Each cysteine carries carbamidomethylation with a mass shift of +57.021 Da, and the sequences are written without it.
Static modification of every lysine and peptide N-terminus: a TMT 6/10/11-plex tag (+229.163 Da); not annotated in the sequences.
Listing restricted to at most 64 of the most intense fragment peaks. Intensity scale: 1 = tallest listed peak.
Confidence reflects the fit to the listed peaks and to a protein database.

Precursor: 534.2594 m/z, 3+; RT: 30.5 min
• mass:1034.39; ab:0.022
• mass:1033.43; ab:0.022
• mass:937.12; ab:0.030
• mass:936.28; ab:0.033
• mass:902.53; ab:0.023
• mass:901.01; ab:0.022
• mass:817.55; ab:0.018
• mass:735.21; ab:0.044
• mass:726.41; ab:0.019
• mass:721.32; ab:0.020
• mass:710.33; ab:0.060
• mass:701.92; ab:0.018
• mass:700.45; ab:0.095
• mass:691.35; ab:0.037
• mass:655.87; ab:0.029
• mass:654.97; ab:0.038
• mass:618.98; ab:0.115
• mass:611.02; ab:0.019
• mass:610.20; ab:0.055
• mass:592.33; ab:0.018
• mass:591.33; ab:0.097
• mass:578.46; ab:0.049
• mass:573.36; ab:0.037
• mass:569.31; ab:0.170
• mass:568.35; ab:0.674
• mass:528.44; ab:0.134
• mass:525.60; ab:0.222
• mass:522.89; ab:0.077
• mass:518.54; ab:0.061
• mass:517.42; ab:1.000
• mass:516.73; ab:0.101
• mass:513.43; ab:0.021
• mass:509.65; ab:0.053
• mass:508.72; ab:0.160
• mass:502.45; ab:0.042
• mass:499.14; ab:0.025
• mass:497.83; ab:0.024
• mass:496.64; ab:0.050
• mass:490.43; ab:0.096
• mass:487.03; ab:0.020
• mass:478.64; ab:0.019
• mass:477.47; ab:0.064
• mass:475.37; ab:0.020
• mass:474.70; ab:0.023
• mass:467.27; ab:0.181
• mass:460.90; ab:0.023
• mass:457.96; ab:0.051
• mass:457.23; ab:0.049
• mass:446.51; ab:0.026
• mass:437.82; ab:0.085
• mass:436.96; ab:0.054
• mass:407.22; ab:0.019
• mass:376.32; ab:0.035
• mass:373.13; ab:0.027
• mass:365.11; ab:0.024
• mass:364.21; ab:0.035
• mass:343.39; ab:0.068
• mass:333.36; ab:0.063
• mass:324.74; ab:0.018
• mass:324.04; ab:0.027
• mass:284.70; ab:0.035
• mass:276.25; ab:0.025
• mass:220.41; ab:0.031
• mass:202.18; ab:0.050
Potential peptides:
  LPQPPEGQCYS[Dehydrated]N (0.85)
  another sequence or form (0.15)
Calculated mass: 1599.7554 Da | Precursor error: +0.6 ppm | Explained intensity: 50% | Bond coverage: 6 of 11 | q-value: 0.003 | Measured neutral mass: 1599.756 Da | Order not shown by the fragments: P2-Q3, P5-E6, G7-C9, S11-N12
Fragment assignments:
202.18: y2+
343.39: b1+
446.51: b6++
517.42: y9++
528.44: precursor-H2O+++
568.35: b3+
569.31: b3+ isotope
618.98: b9++
700.45: b10++
710.33: y6+
936.28: y8+
1033.43: y9+

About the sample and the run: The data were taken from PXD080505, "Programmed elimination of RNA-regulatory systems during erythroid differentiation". The study covers Homo sapiens and Mus musculus. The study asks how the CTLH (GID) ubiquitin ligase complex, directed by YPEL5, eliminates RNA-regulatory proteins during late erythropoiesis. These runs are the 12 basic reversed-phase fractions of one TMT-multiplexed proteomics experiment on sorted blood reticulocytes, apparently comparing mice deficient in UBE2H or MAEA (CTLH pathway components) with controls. Recorded for this sample: material: sorted blood reticulocytes; method: TMT multiplexed, SPS-MS3 with FAIMS; fraction: BPRP fraction 02. Proteolysis was carried out with trypsin. Fragment ions were generated by CID. Fragment m/z values are accurate only to about 0.5.